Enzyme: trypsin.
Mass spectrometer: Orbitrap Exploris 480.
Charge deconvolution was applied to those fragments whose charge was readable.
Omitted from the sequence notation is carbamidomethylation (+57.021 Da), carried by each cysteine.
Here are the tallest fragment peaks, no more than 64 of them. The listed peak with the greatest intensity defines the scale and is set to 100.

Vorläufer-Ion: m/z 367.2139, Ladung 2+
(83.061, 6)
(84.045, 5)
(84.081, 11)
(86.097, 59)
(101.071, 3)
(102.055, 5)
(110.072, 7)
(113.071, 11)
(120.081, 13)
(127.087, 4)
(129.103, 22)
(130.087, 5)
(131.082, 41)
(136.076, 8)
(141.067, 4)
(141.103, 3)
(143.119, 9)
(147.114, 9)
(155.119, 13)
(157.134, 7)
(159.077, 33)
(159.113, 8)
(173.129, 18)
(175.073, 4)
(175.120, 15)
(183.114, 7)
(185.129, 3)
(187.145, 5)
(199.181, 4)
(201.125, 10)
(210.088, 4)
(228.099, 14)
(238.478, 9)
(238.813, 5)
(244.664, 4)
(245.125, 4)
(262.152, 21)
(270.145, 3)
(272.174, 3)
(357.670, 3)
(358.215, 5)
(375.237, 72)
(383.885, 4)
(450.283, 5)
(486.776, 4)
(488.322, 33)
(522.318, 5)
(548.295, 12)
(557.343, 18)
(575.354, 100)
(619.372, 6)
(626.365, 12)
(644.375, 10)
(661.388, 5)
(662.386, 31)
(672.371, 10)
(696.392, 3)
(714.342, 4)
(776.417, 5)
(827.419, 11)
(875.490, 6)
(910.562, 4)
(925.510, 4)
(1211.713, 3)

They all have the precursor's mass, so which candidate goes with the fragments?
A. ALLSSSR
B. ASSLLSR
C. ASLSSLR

It is B, ASSLLSR. How many b and y ions does each candidate match? 4 for A, 8 for B and 5 for C.

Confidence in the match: secure, 99%
Ions assigned:
m/z 86.097: imm(L/I)
m/z 131.082: a2
m/z 141.067: b2-H2O
m/z 159.077: b2
m/z 173.129: int SL-CO
m/z 175.073: int SS
m/z 175.120: y1
m/z 183.114: int SL-H2O
m/z 201.125: int SL
m/z 228.099: b3-H2O
m/z 244.664: y4++
m/z 245.125: y2-NH3
m/z 262.152: y2
m/z 375.237: y3
m/z 488.322: y4
m/z 557.343: y5-H2O
m/z 575.354: y5
m/z 644.375: y6-H2O
m/z 662.386: y6